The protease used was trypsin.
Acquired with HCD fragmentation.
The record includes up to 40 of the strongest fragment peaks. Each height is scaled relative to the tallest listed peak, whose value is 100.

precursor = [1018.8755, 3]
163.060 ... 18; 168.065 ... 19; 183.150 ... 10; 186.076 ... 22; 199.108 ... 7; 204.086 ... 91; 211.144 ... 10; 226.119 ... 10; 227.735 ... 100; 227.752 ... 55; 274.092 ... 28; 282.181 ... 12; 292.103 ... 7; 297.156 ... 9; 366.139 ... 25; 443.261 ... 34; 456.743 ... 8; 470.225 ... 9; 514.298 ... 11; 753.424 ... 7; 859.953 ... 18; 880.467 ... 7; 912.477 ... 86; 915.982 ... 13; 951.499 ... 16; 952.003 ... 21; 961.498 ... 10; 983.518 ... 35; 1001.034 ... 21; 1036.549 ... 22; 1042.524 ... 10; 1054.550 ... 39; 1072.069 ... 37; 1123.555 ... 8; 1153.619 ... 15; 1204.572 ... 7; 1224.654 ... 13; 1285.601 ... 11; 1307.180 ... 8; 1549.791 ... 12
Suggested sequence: TSKPSPTPTPTPAGAASPLAAVAAPATEAPQAK
Chance of being right: 90%
Lower-ranked matches: none
Elemental formula: C134H220N36O45; Theoretical neutral mass: 3053.6033 Da; Mass error: +0.4 ppm; Share of listed intensity explained: 51%; Backbone bonds with an ion: 9 of 32; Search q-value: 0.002; Cleavage: one end was not made by the enzyme; Order taken from the database: T1-S17, P18-L19, P25-E28, P30-K33
Peak labels: {"int(PL-CO)": 183.15, "b4-NH3^2": 199.11, "int(PL)": 211.14, "int(PQ)": 226.12, "int(PLA)": 282.18, "int(APQ)": 297.16, "y4": 443.26, "y9^2": 456.74, "int(PATEA)": 470.23, "y5": 514.30, "y16^2": 753.42, "b19^2": 880.47, "y9": 912.48, "b20^2": 915.98, "b21^2": 951.50, "b21^2 isotope": 952.00, "y10": 983.52, "b22^2": 1001.03, "b23^2": 1036.55, "y11": 1054.55, "b24^2": 1072.07, "y12": 1153.62, "y13": 1224.65, "b17": 1549.79}